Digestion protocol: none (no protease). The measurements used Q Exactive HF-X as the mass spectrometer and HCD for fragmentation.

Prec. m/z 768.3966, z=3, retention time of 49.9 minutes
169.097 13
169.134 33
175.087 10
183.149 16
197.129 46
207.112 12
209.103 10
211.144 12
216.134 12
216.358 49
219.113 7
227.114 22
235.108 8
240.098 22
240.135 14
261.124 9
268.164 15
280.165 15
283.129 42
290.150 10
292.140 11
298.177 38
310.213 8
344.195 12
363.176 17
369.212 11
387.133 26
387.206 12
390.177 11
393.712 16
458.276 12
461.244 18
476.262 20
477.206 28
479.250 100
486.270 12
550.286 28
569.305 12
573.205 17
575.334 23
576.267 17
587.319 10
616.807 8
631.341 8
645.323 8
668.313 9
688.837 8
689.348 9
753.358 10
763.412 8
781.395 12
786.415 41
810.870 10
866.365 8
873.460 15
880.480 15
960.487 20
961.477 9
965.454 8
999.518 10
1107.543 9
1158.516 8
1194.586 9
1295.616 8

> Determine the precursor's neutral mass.
2302.168 Da [(m/z − 1.00728) × 3].

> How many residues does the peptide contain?
It contains 22 residues.

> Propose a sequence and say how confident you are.
AAYPGHAIVKTSFSSPIVSYAH
Probability correct: 0.99

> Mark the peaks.
y2-H2O = 209.10, y2 = 227.11, internal SPI-H2O = 280.17, internal PGH = 292.14, internal SPI = 298.18, internal PIV = 310.21, internal PGHA = 363.18, y3 = 390.18, y7++ = 393.71, internal PGHAI = 476.26, y4 = 477.21, y5 = 576.27, internal PIVSYA = 631.34, b7 = 668.31, b8 = 781.40, y7 = 786.42, y8 = 873.46, b9 = 880.48, y9 = 960.49, y19++ = 999.52, y10 = 1107.54, y11 = 1194.59, y12 = 1295.62

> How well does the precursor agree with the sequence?
That is an error of -2.9 ppm, since the calculated m/z is 768.3988.

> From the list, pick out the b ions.
b7, b8 and b9.

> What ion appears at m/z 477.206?
The peak at m/z 477.206 is the ion y4, which here means the last 4 residues (SYAH), charge 1+.

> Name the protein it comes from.
Uncharacterized protein (HERILL_LOCUS7056, A0A7R8UP86), residues 183 to 204; number of other genes with the same peptide: 5.